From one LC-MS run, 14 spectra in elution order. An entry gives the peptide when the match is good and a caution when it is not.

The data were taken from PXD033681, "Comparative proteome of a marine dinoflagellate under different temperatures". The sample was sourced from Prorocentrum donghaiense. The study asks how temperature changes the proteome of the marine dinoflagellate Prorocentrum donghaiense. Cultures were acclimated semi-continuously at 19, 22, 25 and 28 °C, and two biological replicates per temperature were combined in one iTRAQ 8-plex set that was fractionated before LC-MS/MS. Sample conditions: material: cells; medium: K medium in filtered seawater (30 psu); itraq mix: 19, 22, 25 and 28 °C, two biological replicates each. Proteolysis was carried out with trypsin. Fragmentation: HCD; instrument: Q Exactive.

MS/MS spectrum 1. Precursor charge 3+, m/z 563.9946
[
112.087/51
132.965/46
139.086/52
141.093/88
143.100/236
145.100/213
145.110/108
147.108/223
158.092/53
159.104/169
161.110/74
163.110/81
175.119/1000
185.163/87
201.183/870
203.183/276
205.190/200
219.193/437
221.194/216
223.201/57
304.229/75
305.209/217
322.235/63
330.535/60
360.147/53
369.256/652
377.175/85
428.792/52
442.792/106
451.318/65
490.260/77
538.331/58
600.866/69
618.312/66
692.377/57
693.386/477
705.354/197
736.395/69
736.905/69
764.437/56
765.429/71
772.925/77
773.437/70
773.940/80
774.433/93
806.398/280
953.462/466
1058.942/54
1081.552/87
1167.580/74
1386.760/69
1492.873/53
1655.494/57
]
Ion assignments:
175.119,y1 +R
377.175,y3 +SD
490.260,y4 +L
618.312,y5 +Q
705.354,y6 +S
806.398,y7 +T
953.462,y8 +F
369.256,b1++ +[iTRAQ8plex]-K[iTRAQ8plex]
442.792,b2++ +F
600.866,b5++ +TSQ
158.092,y1-NH3
360.147,y3-NH3
112.087,imm. R-NH3
305.209,cleaved tag
ID: [iTRAQ8plex]-K[iTRAQ8plex]FTSQLSDR (99%)

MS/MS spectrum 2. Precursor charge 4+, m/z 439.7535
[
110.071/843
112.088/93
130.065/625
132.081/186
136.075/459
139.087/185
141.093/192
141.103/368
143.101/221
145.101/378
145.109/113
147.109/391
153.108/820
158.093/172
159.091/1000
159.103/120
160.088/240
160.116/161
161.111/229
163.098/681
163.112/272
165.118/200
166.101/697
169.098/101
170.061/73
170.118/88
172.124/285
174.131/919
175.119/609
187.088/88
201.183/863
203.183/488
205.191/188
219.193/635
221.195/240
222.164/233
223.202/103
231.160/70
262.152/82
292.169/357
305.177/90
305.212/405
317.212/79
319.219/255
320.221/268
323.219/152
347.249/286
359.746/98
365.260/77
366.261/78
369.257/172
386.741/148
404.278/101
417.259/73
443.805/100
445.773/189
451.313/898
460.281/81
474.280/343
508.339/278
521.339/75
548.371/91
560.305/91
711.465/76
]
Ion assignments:
451.313,y1 +K[iTRAQ8plex]
508.339,y2 +G
231.160,b1++ +[iTRAQ8plex]-R
417.259,b5++
445.773,b6++ +G
474.280,b7++ +G
112.088,imm. R-NH3
159.091,imm. W
305.212,cleaved tag
ID: [iTRAQ8plex]-RVSVSGGWDGK[iTRAQ8plex] (70%)

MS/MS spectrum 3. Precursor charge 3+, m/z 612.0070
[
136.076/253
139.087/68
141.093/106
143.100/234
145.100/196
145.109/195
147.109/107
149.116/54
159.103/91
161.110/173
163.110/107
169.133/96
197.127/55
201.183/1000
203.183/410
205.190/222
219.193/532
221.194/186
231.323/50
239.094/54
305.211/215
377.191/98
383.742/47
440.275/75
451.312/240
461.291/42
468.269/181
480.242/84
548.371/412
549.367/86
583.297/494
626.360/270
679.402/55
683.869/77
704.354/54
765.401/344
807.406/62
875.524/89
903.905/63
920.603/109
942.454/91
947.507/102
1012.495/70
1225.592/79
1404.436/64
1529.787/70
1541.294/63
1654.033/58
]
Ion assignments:
451.312,y1 +K[iTRAQ8plex]
548.371,y2 +P
679.402,y3 +M
875.524,y5 +PV
626.360,y8++ +YGR
683.869,y9++ +D
468.269,b1 +[iTRAQ8plex]-Y
583.297,b2 +D
480.242,b5++ +YGR
942.454,b5-NH3
440.275,a1
377.191,internal-YGR
136.076,imm. Y
305.211,cleaved tag
ID: [iTRAQ8plex]-YDYGRPVMPK[iTRAQ8plex] (90%)

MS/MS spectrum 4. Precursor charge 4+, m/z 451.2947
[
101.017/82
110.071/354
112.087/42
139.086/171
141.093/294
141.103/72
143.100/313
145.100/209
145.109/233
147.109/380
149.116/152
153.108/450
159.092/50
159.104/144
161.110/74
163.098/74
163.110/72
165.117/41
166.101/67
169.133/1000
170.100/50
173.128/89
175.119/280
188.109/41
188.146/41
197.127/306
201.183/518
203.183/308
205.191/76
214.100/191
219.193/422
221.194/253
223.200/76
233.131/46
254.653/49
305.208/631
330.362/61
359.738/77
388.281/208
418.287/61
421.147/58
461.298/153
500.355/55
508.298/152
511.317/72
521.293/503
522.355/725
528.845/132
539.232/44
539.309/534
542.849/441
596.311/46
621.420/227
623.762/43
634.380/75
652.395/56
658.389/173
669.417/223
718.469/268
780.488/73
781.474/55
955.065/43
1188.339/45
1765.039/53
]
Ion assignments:
522.355,y2 +AK[iTRAQ8plex]
621.420,y3 +V
718.469,y4 +P
359.738,y4++
539.309,b2 +[iTRAQ8plex]-FS
652.395,b3 +L
542.849,b4++ +K[iTRAQ8plex]
521.293,b2-H2O
634.380,b3-H2O
511.317,a2
305.208,cleaved tag
ID: [iTRAQ8plex]-FSLK[iTRAQ8plex]PVAK[iTRAQ8plex] (75%)

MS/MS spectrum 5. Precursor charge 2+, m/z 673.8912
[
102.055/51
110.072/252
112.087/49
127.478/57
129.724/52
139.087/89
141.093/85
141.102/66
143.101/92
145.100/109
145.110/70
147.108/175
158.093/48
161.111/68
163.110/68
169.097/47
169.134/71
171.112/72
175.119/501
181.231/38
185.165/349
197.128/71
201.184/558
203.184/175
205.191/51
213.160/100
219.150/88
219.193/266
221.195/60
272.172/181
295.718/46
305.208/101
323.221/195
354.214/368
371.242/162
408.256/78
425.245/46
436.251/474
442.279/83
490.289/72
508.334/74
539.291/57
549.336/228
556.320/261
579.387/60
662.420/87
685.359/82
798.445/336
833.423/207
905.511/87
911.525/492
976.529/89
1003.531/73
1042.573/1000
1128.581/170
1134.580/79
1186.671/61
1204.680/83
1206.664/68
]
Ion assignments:
175.119,y1 +R
371.242,y3 +PV
442.279,y4 +A
556.320,y5 +N
685.359,y6 +E
798.445,y7 +L
911.525,y8 +I
436.251,b1 +[iTRAQ8plex]-M
549.336,b2 +I
662.420,b3 +L
905.511,b5 +EN
976.529,b6 +A
158.093,y1-NH3
354.214,y3-NH3
425.245,y4-NH3
539.291,y5-NH3
408.256,a1
102.055,imm. E
112.087,imm. R-NH3
ID: [iTRAQ8plex]-MILENAPVR (98%)

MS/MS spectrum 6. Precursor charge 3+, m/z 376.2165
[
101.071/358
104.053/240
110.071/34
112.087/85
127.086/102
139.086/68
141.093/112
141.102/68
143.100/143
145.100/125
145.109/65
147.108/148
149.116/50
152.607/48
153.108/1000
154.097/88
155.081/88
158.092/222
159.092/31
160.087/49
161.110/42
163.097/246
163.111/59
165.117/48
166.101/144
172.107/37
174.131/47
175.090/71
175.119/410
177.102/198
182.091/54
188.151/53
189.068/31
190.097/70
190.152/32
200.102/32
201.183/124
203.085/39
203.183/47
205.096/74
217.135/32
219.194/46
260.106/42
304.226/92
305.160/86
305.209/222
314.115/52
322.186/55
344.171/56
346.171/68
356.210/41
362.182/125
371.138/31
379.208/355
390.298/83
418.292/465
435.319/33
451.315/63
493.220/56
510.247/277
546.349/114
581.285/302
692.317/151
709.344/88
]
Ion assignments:
175.119,y1 +R
322.186,y2 +F
379.208,y3 +G
510.247,y4 +M
581.285,y5 +A
709.344,y6 +Q
418.292,b1 +[iTRAQ8plex]-I
546.349,b2 +Q
158.092,y1-NH3
305.160,y2-NH3
362.182,y3-NH3
493.220,y4-NH3
692.317,y6-NH3
390.298,a1
260.106,internal-AMG
101.071,imm. Q
104.053,imm. M
112.087,imm. R-NH3
305.209,cleaved tag
ID: [iTRAQ8plex]-IQAMGFR (98%)

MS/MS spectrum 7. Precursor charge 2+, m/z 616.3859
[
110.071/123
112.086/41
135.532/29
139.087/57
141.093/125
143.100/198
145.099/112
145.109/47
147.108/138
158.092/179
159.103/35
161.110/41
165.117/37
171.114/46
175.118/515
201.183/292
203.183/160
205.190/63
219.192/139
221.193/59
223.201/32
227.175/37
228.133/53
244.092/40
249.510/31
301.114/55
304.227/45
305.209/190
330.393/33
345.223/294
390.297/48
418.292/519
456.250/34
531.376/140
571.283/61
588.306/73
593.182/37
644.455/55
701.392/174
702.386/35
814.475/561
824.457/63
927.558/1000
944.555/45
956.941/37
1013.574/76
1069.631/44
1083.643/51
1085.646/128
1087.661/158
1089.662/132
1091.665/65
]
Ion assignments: nothing assigned
ID: no reliable match

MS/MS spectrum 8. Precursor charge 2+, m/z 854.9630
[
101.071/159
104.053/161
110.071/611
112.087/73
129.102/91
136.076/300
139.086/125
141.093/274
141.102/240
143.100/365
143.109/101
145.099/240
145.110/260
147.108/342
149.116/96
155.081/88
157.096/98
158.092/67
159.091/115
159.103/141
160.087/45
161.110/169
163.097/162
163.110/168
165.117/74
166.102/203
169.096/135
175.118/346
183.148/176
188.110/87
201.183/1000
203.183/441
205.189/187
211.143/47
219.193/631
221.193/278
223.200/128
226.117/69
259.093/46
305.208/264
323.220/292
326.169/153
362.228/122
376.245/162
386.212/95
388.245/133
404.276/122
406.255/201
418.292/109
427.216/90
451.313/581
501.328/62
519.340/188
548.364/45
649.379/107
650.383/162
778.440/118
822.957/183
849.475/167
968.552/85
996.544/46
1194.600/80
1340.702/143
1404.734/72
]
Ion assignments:
451.313,y1 +K[iTRAQ8plex]
406.255,b1 +[iTRAQ8plex]-T
519.340,b2 +L
650.383,b3 +M
778.440,b4 +Q
849.475,b5 +A
996.544,b6 +F
649.379,y3-CH4SO
501.328,b2-H2O
1194.600,b8-CH4SO
968.552,a6
822.957,parent-CH4SO++
101.071,imm. Q
104.053,imm. M
305.208,cleaved tag
ID: [iTRAQ8plex]-TLMQAFM[Oxidation]DK[iTRAQ8plex] (90%)

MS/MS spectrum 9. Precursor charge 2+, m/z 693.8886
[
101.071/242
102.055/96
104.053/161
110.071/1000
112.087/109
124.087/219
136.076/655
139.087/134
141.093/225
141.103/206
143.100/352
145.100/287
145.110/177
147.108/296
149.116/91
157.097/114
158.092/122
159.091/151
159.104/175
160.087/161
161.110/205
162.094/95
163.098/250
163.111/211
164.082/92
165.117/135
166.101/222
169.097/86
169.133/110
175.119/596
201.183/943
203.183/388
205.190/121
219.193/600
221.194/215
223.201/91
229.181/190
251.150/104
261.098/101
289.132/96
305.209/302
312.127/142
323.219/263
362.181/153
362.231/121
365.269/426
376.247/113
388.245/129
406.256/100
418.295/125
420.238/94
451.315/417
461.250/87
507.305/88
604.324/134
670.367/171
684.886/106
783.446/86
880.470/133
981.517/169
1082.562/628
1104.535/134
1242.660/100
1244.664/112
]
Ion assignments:
175.119,y1 +R
604.324,y5
880.470,y7 +YI
981.517,y8 +T
406.256,b1 +[iTRAQ8plex]-T
507.305,b2 +T
670.367,b3 +Y
783.446,b4 +I
158.092,y1-NH3
289.132,y2-NH3
684.886,parent-H2O++
101.071,imm. Q
104.053,imm. M
112.087,imm. R-NH3
136.076,imm. Y
305.209,cleaved tag
ID: [iTRAQ8plex]-TTYIGQLMR (70%)

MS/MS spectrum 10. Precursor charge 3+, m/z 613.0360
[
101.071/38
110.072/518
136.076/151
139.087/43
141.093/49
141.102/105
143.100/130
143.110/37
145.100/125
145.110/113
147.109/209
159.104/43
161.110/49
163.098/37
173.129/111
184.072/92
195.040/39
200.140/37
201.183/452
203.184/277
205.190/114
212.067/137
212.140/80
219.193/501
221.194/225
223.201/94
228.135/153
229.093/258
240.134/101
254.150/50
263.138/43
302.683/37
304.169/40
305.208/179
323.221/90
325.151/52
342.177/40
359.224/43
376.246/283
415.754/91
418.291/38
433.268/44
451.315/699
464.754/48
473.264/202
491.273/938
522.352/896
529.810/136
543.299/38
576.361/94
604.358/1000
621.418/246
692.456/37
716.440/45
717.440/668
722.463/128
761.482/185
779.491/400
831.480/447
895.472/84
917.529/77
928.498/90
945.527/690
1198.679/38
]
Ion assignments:
451.315,y1 +K[iTRAQ8plex]
522.352,y2 +A
621.418,y3 +V
722.463,y4 +T
779.491,y5 +G
376.246,b1 +[iTRAQ8plex]-A
491.273,b2 +D
604.358,b3 +L
717.440,b4 +I
831.480,b5 +N
945.527,b6 +N
761.482,y5-H2O
473.264,b2-H2O
928.498,b6-NH3
1198.679,b9-H2O
576.361,a3
917.529,a6
229.093,internal-NN
342.177,internal-INN
305.208,cleaved tag
ID: [iTRAQ8plex]-ADLINNLGTVAK[iTRAQ8plex] (99%)

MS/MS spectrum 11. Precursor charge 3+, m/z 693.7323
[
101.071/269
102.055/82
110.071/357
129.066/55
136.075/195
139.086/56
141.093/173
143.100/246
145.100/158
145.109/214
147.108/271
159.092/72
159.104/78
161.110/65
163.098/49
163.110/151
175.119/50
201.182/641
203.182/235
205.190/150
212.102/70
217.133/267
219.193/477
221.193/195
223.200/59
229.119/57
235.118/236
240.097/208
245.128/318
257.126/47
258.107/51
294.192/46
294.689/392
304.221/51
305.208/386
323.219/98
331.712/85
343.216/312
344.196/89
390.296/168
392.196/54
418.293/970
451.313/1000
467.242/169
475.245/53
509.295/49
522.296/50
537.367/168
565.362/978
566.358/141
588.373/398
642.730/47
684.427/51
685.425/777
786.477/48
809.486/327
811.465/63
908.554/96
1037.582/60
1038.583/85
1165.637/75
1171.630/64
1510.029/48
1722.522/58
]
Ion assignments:
451.313,y1 +K[iTRAQ8plex]
588.373,y2 +H
294.689,y2++
685.425,y3 +P
343.216,y3++
786.477,y4 +T
1171.630,y7 +EQQ
418.293,b1 +[iTRAQ8plex]-I
565.362,b2 +F
809.486,b4 +PF
908.554,b5 +V
1037.582,b6 +E
1165.637,b7 +Q
390.296,a1
537.367,a2
217.133,internal-FP-CO
229.119,internal-VE
235.118,internal-PH
240.097,internal-EQ-H2O
245.128,internal-FP
258.107,internal-EQ
344.196,internal-PFV
392.196,internal-FPF
101.071,imm. Q
102.055,imm. E
110.071,imm. H
305.208,cleaved tag
ID: [iTRAQ8plex]-IFPFVEQQTPHK[iTRAQ8plex] (99%)

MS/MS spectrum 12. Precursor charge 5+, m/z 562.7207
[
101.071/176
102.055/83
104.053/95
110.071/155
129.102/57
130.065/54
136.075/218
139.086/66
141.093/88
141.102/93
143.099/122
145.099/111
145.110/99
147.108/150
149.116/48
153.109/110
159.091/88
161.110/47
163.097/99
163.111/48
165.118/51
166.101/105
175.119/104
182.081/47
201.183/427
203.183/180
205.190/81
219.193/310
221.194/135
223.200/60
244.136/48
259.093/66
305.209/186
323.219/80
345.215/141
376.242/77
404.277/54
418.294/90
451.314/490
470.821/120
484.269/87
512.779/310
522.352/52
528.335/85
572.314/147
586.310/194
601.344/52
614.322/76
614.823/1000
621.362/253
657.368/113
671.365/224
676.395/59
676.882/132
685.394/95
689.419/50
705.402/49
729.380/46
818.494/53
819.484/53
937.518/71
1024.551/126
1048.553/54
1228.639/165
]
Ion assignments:
451.314,y1 +K[iTRAQ8plex]
470.821,y3++ +GK[iTRAQ8plex]
528.335,y4++ +D
621.362,y6++ +GE
685.394,y7++ +Q
689.419,b3 +[iTRAQ8plex]-RLD
345.215,b3++
484.269,b5++ +FM
1024.551,b6 +G
512.779,b6++
586.310,b7++ +F
1228.639,b8 +G
614.823,b8++
671.365,b9++ +L
676.395,y7-H2O++
676.882,y7-NH3++
101.071,imm. Q
102.055,imm. E
104.053,imm. M
305.209,cleaved tag
ID: [iTRAQ8plex]-RLDFMGFGLVQGEDGK[iTRAQ8plex]K[iTRAQ8plex] (99%)

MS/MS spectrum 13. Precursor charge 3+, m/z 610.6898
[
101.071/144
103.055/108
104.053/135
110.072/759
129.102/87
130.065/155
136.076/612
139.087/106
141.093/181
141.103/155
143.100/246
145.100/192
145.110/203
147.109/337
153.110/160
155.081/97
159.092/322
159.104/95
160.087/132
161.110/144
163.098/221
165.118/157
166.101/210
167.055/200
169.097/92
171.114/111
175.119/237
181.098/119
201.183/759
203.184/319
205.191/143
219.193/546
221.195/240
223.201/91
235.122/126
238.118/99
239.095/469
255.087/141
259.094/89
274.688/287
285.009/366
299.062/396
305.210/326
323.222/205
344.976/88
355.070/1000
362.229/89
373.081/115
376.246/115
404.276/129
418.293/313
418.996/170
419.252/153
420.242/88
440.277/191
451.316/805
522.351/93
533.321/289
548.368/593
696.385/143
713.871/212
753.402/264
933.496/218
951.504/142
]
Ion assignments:
451.316,y1 +K[iTRAQ8plex]
548.368,y2 +P
274.688,y2++
440.277,y5++ +IFA
418.293,b1 +[iTRAQ8plex]-L
533.321,b2 +D
696.385,b3 +Y
753.402,b4 +G
951.504,b6 +PT
933.496,b6-H2O
136.076,imm. Y
305.210,cleaved tag
ID: [iTRAQ8plex]-LDYGPTIFAPK[iTRAQ8plex] (80%)

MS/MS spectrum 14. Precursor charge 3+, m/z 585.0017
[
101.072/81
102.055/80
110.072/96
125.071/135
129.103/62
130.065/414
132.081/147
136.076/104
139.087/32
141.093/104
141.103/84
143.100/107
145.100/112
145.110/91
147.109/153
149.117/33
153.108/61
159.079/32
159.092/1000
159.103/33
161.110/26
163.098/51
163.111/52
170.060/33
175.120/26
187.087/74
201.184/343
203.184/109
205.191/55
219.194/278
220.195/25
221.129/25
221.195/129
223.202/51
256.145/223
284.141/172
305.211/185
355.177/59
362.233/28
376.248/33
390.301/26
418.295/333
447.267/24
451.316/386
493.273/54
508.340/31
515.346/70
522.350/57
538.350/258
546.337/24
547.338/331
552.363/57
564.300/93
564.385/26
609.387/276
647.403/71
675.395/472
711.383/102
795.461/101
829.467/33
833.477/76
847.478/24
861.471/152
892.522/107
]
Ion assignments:
451.316,y1 +K[iTRAQ8plex]
538.350,y2 +S
609.387,y3 +A
795.461,y4 +W
892.522,y5 +P
418.295,b1 +[iTRAQ8plex]-L
547.338,b2 +E
675.395,b3 +Q
861.471,b4 +W
390.301,a1
647.403,a3
833.477,a4
256.145,internal-WP-CO
284.141,internal-WP
355.177,internal-PWA
101.072,imm. Q
102.055,imm. E
159.092,imm. W
305.211,cleaved tag
ID: [iTRAQ8plex]-LEQWPWASK[iTRAQ8plex] (98%)